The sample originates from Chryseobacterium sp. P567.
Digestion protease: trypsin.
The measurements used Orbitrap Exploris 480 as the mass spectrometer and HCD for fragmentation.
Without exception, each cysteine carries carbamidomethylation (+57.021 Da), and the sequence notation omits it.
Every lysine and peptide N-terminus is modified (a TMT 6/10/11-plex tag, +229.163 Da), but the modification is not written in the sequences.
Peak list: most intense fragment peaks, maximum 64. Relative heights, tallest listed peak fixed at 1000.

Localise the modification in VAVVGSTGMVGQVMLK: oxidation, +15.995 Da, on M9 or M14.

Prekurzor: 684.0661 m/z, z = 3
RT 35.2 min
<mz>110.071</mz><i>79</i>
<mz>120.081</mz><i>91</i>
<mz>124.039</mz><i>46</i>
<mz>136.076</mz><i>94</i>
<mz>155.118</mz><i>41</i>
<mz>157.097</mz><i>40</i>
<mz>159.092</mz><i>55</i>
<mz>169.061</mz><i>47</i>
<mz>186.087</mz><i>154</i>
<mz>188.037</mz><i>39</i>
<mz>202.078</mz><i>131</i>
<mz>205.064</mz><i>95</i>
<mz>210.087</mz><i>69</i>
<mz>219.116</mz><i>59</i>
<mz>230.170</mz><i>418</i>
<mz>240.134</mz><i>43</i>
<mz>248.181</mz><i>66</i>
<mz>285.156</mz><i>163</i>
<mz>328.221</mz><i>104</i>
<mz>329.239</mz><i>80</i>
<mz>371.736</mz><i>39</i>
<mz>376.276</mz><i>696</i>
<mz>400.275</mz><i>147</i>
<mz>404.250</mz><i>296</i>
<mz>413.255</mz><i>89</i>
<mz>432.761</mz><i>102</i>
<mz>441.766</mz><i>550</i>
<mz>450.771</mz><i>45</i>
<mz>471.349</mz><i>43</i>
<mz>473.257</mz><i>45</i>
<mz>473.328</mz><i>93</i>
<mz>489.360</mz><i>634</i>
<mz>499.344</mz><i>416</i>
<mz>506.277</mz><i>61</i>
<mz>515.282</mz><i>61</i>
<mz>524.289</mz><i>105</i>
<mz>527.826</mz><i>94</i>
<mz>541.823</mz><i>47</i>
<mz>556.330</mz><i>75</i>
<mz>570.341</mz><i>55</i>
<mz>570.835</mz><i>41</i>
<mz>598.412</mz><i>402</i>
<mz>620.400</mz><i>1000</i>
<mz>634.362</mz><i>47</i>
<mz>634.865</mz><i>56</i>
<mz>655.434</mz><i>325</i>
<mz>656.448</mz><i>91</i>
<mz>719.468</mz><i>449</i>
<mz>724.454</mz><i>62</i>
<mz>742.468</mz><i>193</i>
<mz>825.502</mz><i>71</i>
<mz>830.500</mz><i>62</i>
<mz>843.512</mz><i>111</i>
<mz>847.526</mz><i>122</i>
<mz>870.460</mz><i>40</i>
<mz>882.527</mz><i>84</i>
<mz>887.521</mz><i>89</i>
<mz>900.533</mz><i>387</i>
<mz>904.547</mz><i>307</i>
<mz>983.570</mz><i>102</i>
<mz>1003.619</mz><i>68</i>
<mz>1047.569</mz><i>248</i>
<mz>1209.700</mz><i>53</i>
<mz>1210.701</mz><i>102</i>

The peptide is VAVVGSTGM[Oxidation]VGQVMLK, with the modification on M9. The site that agrees with y3 at 620.400, y4 at 719.468 and y6 at 904.547 is M9 and not M14.

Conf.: 99%
Ion assignments: internal VG 157.10, internal GQ 186.09, internal GM[Oxidation] 205.06, cleaved tag 230.17, internal VGQ 285.16, b1 329.24, y1 376.28, b2 400.28, a3 471.35, y2 489.36, b3 499.34, b4 598.41, y3 620.40, b5 655.43, y4 719.47, b6-H2O 724.45, b6 742.47, b7-H2O 825.50, y5-NH3 830.50, b7 843.51, y5 847.53, b8-H2O 882.53, y6-NH3 887.52, b8 900.53, y6 904.55, b9-CH4SO 983.57, y7 1003.62, b9 1047.57